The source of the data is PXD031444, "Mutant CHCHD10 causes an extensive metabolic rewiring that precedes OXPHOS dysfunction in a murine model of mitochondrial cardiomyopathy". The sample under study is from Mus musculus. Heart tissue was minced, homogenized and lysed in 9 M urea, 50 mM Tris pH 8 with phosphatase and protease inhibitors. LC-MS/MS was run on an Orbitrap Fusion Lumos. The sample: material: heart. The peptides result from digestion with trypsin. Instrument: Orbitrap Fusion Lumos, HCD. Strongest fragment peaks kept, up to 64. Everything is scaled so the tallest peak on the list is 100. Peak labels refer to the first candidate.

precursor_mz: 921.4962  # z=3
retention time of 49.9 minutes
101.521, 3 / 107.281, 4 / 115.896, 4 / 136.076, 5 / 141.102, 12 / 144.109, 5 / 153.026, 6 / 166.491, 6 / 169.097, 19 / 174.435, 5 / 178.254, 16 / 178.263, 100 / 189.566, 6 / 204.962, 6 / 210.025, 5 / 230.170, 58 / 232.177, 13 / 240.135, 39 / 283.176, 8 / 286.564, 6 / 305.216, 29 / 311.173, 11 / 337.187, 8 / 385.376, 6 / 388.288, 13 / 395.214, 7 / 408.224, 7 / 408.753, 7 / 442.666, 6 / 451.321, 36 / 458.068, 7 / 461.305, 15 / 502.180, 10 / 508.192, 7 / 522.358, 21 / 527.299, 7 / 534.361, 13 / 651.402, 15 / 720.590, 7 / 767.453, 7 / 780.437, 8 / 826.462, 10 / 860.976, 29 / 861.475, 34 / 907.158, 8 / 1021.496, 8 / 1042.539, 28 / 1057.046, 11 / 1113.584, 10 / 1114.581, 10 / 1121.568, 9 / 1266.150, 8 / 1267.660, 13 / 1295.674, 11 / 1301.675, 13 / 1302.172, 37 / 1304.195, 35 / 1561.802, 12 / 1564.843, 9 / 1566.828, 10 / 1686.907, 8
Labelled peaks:
  451.321 y1
  522.358 y2
  651.402 y3
  780.437 y4
  860.976 y12++
  534.361 b2
  826.462 b4
  1042.539 b6
  1113.584 b7
  136.076 Y immonium
  305.216 whole tag
  861.475 y12++ isotope
  1114.581 b7 isotope
Proposed sequence: TK[+304.2071]YETDAIQRTEELEEAK[+304.2071]
Posterior probability: 0.90
Close rivals: none in contention
Modifications: a TMTpro tag on K2 and a TMTpro tag on K18
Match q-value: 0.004
Precursor neutral mass: 2761.467 Da
Order not shown by the fragments: T1-K2, Y3-E4, T5-D6, I8-L14